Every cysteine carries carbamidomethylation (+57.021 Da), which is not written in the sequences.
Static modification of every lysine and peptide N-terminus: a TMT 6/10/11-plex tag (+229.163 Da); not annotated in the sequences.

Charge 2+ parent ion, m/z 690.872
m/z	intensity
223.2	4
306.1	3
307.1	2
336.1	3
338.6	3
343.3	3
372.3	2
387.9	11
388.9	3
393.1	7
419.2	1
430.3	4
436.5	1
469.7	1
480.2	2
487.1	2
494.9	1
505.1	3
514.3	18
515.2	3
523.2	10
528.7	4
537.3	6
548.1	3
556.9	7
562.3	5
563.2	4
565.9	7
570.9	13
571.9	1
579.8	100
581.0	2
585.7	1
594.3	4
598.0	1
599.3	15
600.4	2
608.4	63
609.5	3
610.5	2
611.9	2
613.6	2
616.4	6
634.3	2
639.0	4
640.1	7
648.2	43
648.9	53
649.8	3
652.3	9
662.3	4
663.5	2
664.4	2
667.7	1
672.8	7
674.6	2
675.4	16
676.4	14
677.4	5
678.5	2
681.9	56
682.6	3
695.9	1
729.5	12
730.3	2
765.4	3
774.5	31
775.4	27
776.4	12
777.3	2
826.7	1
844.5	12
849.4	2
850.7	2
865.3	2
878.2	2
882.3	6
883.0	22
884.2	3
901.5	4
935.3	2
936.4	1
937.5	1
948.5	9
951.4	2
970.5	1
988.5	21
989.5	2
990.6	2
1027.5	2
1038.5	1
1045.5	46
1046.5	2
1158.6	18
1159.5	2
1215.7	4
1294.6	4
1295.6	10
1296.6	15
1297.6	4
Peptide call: LSWLDGSGLGF, 99%
Modified residues: only the fixed ones
Chemical formula: C62[13C]4H98N13[15N]O18
Calculated monoisotopic mass: 1379.7288 Da
Share of listed intensity explained: 29%
Cleavages seen: 10 of 10
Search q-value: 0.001
From protein: Methylosome subunit pICln (CLNS1A, P54105)
Position in protein: 44-54
Organism: Homo sapiens
Measured neutral mass: 1379.729 Da
Order not fixed by the main ion series: none
Assignments: y2 = 223.2; y3 = 336.1; b1 = 343.3; y4 = 393.1; b2 = 430.3; y5 = 480.2; y6 = 537.3; b3-17 = 599.3; b3-17 iso1 = 600.4; b3 = 616.4; y7 = 652.3; precursor-18^2+ = 681.9; b4 = 729.5; b4 iso1 = 730.3; y8 = 765.4; b5 = 844.5; b6 = 901.5; y9 = 951.4; b7 = 988.5; b7 iso1 = 989.5; b8-18 = 1027.5; b8 = 1045.5; b8 iso1 = 1046.5; b9 = 1158.6; b9 iso1 = 1159.5; b10 = 1215.7

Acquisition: Origin (species): Homo sapiens. Enzymatic digestion was performed using trypsin. Fragmentation was carried out by CID, with Orbitrap Fusion Lumos as the instrument. Fragment m/z values are accurate only to about 0.5.